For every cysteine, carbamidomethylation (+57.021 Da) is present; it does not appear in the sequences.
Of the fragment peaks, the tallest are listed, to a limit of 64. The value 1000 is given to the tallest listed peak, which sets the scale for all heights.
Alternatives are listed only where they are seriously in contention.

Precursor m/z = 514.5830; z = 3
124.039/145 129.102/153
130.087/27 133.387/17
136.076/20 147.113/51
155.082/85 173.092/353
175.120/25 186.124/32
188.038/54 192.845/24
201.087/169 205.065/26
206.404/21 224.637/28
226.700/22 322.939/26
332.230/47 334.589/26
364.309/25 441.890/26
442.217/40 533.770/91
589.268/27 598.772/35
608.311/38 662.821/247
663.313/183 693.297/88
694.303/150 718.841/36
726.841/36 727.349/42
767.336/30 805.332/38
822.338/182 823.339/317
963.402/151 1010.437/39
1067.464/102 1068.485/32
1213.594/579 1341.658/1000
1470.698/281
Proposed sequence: AEQFYRGDNEGKK (99%)
PTMs: none
Chemical formula: C66H100N20O23
Theoretical neutral mass: 1540.7270 Da
Precursor mass error: +0.1 ppm
Matched intensity: 59%
Cleavages seen: 6 of 12
Observed mass: 1540.727 Da
Order not shown by the fragments: Y5-E10, G11-K12
Peak labels: 129.102 y1-H2O | 130.087 y1-NH3 | 136.076 imm(Y) | 147.113 y1 | 173.092 a2 | 186.124 internal GK | 201.087 b2 | 332.230 y3 | 533.770 y9++ | 662.821 y11-NH3++ | 1213.594 y10 | 1341.658 y11 | 1470.698 y12

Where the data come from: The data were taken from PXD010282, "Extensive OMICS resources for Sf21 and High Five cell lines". Species in the dataset: Spodoptera frugiperda and Trichoplusia ni. The sample: strain: High Five; material: cells; extract: tryptic peptides, high pH reversed-phase prefractionated; method: MaxQuant Andromeda peak list, HCD FTMS. Digestion was done with trypsin. The peak lists were processed by MaxQuant, which moves fragments of known charge to their 1+ m/z.